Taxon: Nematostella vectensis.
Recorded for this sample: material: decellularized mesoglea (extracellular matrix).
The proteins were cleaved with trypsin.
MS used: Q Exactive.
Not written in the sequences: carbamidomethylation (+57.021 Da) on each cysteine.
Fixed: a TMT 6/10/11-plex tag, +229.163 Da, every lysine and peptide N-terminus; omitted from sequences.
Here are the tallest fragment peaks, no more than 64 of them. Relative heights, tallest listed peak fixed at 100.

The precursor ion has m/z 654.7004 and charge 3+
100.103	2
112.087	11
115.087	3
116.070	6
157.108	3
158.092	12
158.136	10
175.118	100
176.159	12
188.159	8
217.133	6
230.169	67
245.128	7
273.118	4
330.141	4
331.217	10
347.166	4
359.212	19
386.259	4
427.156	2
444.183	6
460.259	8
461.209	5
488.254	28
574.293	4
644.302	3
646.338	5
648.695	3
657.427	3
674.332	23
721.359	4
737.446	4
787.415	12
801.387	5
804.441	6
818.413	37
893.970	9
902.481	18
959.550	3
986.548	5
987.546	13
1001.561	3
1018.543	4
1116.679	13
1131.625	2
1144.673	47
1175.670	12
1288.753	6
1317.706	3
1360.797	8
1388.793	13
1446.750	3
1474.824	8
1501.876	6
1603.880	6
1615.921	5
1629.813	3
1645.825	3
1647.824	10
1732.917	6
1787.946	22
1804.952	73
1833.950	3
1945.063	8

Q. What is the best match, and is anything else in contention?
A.
1. EEWIKPFLNGDR, firm, 99%

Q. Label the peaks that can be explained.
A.
175.118  y1
230.169  whole tag
1144.673  b5
818.413  y7
488.254  b2
674.332  b3
359.212  b1
1116.679  a5
1388.793  b7
158.092  y1-NH3
787.415  b4
1175.670  y8
112.087  immonium R-NH3
331.217  a1
1474.824  y10
460.259  a2
1360.797  a7
245.128  internal PF
217.133  internal PF-CO
1288.753  y9
1603.880  y11
444.183  y4-NH3
1501.876  b8
461.209  y4
646.338  a3
1615.921  b9
801.387  y7-NH3
574.293  y5
347.166  y3
273.118  y2-NH3
721.359  y6
330.141  y3-NH3
644.302  internal PFLNGD
157.108  y1-H2O
648.695  parent-H2O+++
657.427  internal WIK

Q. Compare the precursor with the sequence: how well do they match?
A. The calculated m/z is 654.6998, so the error is +0.9 ppm.

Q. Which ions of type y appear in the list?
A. y1, y3, y4, y5, y6, y7, y8, y9, y10 and y11.

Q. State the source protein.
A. Short-chain specific acyl-CoA dehydrogenase, mitochondrial (NEMVEDRAFT_v1g179716, A7RMA8), residues 144 to 155.